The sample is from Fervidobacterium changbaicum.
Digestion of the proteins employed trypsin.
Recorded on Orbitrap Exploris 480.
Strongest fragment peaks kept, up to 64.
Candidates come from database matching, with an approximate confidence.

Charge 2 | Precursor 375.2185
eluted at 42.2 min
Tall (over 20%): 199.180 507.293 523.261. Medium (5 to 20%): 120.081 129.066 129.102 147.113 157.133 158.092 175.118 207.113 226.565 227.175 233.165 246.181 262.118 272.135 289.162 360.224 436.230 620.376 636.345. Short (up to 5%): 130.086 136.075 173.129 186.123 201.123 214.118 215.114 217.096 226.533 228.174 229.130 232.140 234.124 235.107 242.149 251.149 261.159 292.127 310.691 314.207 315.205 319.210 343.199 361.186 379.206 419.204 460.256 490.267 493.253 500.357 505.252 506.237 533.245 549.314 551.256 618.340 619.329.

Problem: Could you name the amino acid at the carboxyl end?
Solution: R, that is, arginine.

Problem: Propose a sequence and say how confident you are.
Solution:
1. IISFGGR - 0.99

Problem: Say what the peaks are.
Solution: 120.081: imm(F), 158.092: y1-NH3, 173.129: internal IS-CO, 175.118: y1, 199.180: a2, 201.123: internal IS, 207.113: internal SF-CO, 215.114: y2-NH3, 217.096: internal SF-H2O, 227.175: b2, 232.140: y2, 235.107: internal SF, 262.118: internal FGG, 272.135: y3-NH3, 289.162: y3, 292.127: internal SFG, 314.207: b3, 419.204: y4-NH3, 436.230: y4, 505.252: y5-H2O, 506.237: y5-NH3, 523.261: y5, 618.340: y6-H2O, 636.345: y6

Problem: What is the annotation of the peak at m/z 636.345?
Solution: The peak at m/z 636.345 is y6: the last 6 residues (ISFGGR), charge 1+.

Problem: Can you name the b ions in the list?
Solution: b2 and b3.

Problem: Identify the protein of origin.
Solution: ABC transporter substrate-binding protein (CBS1_05495, A0ABX5QRX1), residues 195 to 201.

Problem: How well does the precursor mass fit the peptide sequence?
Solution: That is an error of -1.0 ppm, since the calculated m/z is 375.2189.